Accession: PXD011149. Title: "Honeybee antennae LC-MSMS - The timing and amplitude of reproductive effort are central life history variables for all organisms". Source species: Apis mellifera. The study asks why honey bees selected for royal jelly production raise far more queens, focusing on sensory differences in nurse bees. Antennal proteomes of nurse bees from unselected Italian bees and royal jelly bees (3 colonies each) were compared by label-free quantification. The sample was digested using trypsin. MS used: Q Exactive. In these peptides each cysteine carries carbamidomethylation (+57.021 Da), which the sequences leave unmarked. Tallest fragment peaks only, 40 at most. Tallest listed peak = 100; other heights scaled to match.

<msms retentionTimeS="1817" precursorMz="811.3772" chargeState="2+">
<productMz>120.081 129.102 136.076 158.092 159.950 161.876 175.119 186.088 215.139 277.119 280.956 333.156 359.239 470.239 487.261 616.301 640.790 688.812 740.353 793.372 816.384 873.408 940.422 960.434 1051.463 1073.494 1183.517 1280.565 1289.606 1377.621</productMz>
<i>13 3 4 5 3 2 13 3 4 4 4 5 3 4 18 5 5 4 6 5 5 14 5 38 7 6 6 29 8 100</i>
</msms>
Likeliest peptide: NAFESLSGAEEPTNR, probability 99%
Modifications: none
Elemental formula: C67H104N20O27
Precursor error: +1.2 ppm
Backbone bonds with an ion: 8 of 14
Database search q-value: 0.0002
From protein: Uncharacterized protein LOC100576709 isoform X1 (LOC100576709, A0A7M7ILD8)
Protein positions: 1090-1104
Taxon: Apis mellifera
Fragment annotation: 175.119 = y1, 487.261 = y4, 616.301 = y5, 816.384 = y7, 873.408 = y8, 960.434 = y9, 1289.606 = y12, 186.088 = b2, 333.156 = b3, 470.239 = y4-NH3, 158.092 = a2, 120.081 = imm(F)